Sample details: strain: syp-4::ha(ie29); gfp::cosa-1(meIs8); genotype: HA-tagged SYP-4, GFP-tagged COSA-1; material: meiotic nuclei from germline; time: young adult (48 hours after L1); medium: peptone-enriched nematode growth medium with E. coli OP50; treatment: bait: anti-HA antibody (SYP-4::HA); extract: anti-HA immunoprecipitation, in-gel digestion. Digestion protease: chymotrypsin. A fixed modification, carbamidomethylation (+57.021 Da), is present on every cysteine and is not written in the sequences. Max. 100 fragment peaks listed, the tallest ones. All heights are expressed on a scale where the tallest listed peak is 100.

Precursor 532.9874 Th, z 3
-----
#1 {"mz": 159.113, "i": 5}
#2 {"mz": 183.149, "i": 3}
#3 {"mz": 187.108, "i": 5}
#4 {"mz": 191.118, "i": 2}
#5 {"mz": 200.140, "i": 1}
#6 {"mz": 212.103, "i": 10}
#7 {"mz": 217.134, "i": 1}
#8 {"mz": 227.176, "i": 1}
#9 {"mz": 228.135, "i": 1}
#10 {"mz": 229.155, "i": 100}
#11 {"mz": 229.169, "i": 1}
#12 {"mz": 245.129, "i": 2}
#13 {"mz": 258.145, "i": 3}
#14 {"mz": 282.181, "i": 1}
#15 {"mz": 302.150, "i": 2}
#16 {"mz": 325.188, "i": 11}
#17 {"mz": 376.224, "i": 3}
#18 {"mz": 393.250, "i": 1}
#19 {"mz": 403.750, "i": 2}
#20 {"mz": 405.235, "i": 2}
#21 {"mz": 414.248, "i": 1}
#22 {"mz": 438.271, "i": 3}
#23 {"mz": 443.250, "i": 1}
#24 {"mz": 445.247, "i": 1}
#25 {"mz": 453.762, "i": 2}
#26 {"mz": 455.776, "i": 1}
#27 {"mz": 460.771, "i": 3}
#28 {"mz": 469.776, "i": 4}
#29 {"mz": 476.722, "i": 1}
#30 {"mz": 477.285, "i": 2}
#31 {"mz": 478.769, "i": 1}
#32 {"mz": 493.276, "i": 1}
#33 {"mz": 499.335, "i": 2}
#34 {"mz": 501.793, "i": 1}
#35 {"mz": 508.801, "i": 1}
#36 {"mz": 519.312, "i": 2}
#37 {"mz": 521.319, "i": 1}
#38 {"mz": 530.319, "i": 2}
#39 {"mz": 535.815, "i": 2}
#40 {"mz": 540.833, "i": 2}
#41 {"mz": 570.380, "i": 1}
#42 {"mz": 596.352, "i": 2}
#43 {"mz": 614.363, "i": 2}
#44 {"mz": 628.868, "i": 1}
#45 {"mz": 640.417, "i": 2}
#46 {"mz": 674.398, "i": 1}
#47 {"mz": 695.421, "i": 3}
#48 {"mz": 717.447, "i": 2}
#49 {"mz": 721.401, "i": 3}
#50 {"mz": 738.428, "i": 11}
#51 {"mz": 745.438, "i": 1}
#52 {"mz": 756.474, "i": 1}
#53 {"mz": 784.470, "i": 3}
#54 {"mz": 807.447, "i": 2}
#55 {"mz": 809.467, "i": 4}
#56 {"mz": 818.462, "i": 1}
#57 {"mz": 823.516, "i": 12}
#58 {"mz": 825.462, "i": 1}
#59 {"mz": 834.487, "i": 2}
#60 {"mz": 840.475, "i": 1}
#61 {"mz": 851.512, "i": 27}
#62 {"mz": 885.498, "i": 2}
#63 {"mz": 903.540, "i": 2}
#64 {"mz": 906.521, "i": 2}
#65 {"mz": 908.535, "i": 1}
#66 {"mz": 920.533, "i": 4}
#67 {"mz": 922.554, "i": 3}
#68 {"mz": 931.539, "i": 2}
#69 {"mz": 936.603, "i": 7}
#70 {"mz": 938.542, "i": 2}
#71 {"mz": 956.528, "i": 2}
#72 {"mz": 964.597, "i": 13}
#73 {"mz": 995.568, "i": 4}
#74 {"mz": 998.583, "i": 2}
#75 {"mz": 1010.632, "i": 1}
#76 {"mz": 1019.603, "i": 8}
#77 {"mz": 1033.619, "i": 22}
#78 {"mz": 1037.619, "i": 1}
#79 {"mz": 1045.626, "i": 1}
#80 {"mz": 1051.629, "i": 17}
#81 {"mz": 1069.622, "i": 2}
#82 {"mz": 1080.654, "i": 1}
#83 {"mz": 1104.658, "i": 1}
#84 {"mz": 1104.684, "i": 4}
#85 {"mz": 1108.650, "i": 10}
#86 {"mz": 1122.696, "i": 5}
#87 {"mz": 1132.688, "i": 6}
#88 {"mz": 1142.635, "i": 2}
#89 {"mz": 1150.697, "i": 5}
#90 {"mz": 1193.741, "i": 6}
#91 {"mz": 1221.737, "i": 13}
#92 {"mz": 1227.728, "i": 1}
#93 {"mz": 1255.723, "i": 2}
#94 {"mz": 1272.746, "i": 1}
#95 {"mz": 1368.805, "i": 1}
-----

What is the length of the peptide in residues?
14 residues long.

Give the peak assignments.
159.113 (int(SV-CO)), 187.108 (int(SV)), 200.140 (int(NL-CO)), 212.103 (int(PN)), 217.134 (int(FP-CO)), 227.176 (int(LI)), 228.135 (int(NL)), 229.155 (y(2)+), 245.129 (int(FP)), 258.145 (int(SVA)), 325.188 (int(IPN)), 376.224 (y(3)+), 414.248 (b(3)+), 438.271 (int(IPNL)), 721.401 (b(6)-NH3+), 738.428 (b(6)+), 823.516 (a(7)+), 834.487 (b(7)-NH3+), 851.512 (b(7)+), 936.603 (a(8)+), 964.597 (b(8)+), 1033.619 (b(9)-H2O+), 1051.629 (b(9)+), 1122.696 (a(10)+), 1132.688 (b(10)-H2O+), 1150.697 (b(10)+), 1193.741 (a(11)+), 1221.737 (b(11)+), 1368.805 (b(12)+)

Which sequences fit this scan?
KREIPNLISVAFPL - 99%

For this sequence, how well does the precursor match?
Error +0.3 ppm vs. calculated m/z 532.9872.

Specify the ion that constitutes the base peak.
m/z 229.155 is due to y(2)+, that is, the last 2 residues (PL), charge 1+.

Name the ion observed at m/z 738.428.
m/z 738.428 is assigned as b(6)+, that is, the first 6 residues (KREIPN), charge 1+.